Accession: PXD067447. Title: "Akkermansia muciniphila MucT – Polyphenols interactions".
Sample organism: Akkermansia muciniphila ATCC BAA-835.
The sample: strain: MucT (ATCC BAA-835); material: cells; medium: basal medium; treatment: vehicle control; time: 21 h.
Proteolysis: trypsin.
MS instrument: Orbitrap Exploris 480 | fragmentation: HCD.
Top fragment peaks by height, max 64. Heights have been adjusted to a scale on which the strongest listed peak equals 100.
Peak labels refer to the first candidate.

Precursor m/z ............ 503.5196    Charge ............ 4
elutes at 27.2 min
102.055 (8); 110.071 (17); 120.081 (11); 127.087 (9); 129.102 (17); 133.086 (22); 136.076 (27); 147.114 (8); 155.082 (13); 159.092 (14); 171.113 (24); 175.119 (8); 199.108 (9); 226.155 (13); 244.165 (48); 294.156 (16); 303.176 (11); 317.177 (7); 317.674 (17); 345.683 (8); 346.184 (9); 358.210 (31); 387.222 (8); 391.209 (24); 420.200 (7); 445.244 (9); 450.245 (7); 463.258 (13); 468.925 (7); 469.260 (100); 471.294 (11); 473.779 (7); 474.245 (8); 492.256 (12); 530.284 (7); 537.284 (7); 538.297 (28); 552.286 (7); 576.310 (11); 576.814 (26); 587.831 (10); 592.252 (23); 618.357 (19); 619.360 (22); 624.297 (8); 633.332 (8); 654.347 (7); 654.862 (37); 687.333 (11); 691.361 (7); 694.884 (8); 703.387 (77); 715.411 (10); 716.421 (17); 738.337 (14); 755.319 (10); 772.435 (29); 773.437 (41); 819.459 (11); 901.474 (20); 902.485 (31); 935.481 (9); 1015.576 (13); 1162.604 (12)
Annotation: y1 at 175.119 | y2 at 303.176 | y3 at 450.245 | y4 at 624.297 | y5 at 738.337 | y16^3+ at 633.332 | b9^2+ at 473.779 | b10^2+ at 538.297 | b11^2+ at 587.831 | b13^3+ at 463.258 | imm E at 102.055 | imm H at 110.071 | imm F at 120.081
Peptide call: IQHKPGTLAEVVNC(pam)FQR
Assignment confidence: 40%
Neutral mass: 2010.049 Da